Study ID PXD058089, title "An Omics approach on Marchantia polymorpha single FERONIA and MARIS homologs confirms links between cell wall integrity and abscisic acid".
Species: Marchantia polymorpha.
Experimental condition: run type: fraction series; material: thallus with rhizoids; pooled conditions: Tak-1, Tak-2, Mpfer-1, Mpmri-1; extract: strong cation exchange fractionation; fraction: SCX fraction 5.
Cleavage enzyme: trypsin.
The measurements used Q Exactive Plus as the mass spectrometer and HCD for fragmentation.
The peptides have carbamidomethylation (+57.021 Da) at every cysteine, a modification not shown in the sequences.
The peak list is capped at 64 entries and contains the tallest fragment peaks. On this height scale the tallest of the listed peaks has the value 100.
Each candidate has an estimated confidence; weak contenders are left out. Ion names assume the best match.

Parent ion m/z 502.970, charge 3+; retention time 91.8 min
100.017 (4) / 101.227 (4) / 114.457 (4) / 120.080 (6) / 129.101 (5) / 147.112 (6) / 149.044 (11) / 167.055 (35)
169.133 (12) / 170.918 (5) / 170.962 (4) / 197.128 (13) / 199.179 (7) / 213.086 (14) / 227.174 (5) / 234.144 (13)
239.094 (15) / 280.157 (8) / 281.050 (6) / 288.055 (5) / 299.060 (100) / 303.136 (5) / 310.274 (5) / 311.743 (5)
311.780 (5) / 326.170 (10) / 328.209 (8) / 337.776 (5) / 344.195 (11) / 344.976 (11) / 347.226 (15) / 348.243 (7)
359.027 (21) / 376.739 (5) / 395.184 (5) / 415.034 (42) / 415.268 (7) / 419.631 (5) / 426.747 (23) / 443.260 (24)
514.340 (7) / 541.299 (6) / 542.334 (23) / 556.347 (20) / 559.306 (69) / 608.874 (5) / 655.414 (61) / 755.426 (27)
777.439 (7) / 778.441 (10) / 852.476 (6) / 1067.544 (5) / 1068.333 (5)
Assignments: 147.112: y1; 234.144: y2; 347.226: y3; 559.306: y5; 280.157: y5^2+; 755.426: y7; 852.476: y8; 426.747: y8^2+; 197.128: b2; 443.260: b4; 542.334: b5; 655.414: b6; 129.101: y1-H2O; 541.299: y5-H2O; 169.133: a2; 415.268: a4; 514.340: a5; 213.086: PD internal; 326.170: PDI internal; 344.195: PVF internal; 556.347: PVFVL internal; 120.080: imm F
Proposed sequence: VPVFVLPPVPDISK
Confidence: secure, 99%
Chemical formula: C74H119N15O18; Calculated monoisotopic mass: 1505.8858 Da; Bond coverage: 9 of 13; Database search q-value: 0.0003; Order taken from the database: V1-P2, V3-F4, P8-V9, P10-D11